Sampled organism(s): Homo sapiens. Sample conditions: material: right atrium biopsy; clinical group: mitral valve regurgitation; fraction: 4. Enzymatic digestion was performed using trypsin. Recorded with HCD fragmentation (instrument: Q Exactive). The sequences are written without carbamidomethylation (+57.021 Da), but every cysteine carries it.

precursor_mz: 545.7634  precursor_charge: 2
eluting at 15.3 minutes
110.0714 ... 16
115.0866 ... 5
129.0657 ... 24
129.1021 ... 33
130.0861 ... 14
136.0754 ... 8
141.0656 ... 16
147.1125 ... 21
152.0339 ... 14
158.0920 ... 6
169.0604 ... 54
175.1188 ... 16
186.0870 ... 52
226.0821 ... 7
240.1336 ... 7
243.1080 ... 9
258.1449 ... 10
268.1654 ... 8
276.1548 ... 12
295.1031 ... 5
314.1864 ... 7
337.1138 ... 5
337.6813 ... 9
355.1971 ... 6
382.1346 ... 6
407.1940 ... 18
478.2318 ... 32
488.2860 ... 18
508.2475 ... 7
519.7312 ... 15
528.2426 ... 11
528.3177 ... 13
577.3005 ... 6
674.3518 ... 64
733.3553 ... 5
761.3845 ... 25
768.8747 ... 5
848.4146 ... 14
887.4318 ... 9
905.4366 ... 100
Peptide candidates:
1) GQGSSPVAMQ(deam)K (0.99)
Mods: deamidation on Q10
Mass error: -0.2 ppm
Share of listed intensity explained: 73%
Cleavages seen: 9 of 10
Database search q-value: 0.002
Protein match: Vinculin (VCL, P18206)
Organism: Homo sapiens
Order taken from the database: G1-Q2
Peak labels:
129.1021	y1-H2O+
130.0861	y1-NH3+
147.1125	y1+
158.0920	a2+
169.0604	b2-NH3+
186.0870	b2+
226.0821	b3-NH3+
243.1080	b3+
258.1449	y2-H2O+
268.1654	int PVA
276.1548	y2+
337.6813	y6++
355.1971	int SPVA
407.1940	y3+
478.2318	y4+
508.2475	y10-H2O++
577.3005	y5+
674.3518	y6+
761.3845	y7+
848.4146	y8+
887.4318	y9-H2O+
905.4366	y9+